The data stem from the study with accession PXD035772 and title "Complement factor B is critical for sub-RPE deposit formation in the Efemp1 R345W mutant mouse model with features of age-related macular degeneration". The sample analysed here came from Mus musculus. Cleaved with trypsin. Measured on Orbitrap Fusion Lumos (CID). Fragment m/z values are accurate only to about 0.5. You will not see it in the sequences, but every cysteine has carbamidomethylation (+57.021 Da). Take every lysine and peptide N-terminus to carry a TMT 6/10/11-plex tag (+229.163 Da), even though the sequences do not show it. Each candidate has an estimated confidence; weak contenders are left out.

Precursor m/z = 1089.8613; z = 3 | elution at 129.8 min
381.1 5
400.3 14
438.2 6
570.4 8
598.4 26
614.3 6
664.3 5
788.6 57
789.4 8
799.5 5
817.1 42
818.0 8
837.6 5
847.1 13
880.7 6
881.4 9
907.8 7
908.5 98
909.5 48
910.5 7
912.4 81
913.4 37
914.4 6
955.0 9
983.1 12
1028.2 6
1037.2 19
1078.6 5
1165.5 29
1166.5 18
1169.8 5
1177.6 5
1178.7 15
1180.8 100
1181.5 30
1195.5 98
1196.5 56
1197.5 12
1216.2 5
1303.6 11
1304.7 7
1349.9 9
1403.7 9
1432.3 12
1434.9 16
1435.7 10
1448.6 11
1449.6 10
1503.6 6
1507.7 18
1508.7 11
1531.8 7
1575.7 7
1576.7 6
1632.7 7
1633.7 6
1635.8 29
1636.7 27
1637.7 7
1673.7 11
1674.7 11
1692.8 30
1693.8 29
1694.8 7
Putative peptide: GLP[+15.9949]GPP[+15.9949]GAP[+15.9949]GPQGFQGPPGEPGEPGGSGPMGPR [very low]
Interpreted peaks: 1180.8 y25++, 1195.5 y13, 908.5 b8, 912.4 y10, 788.6 y17++, 1196.5 y13 13C, 909.5 b8 13C, 817.1 y18++, 913.4 y10 13C, 1692.8 b16, 1635.8 b15, 1693.8 b16 13C, 1636.7 b15 13C, 598.4 y13++, 1037.2 b20++, 1507.7 b14, 1434.9 y31++, 1178.7 b23++, 400.3 b2, 847.1 b16++, 983.1 y21++, 1303.6 b12, 1508.7 b14 13C, 1349.9 y29++, 570.4 b4, 1304.7 b12 13C, 1575.7 y17, 1632.7 y18, 1633.7 y18 13C, 1576.7 y17 13C, 614.3 y6, 837.6 b7, 1177.6 y13-H2O, 1216.2 y26++, 1078.6 b10